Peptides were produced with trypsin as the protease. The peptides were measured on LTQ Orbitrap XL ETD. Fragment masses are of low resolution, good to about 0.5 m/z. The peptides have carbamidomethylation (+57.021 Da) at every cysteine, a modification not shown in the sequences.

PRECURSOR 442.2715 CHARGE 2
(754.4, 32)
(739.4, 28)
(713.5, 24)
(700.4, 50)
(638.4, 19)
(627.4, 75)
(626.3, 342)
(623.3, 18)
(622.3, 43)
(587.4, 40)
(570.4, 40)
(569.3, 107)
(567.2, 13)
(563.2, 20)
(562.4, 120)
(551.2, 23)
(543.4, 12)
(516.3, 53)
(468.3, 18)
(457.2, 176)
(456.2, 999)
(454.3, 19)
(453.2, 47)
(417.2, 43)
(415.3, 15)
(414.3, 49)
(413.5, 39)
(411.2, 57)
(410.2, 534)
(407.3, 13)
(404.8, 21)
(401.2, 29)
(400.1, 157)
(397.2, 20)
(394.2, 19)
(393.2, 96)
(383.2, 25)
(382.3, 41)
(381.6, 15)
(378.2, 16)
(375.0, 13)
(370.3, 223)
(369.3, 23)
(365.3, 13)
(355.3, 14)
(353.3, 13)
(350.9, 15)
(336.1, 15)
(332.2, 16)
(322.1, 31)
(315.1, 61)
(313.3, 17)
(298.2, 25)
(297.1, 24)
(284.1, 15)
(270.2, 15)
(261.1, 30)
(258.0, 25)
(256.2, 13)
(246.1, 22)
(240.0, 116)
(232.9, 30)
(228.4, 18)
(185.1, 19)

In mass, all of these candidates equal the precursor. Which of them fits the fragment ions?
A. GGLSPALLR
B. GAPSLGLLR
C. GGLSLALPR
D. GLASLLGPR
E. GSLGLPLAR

It is E, GSLGLPLAR. b and y ions that find a matching peak: 5 for A, 4 for B, 5 for C, 3 for D and 12 for E.

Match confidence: 99%
Marked peaks: 240.0 b3-H2O, 246.1 y2, 258.0 b3, 297.1 b4-H2O, 315.1 b4, 370.3 y7^2, 400.1 a5, 410.2 b5-H2O, 411.2 b5-H2O iso1, 456.2 y4, 457.2 y4 iso1, 569.3 y5, 570.4 y5 iso1, 626.3 y6, 627.4 y6 iso1, 739.4 y7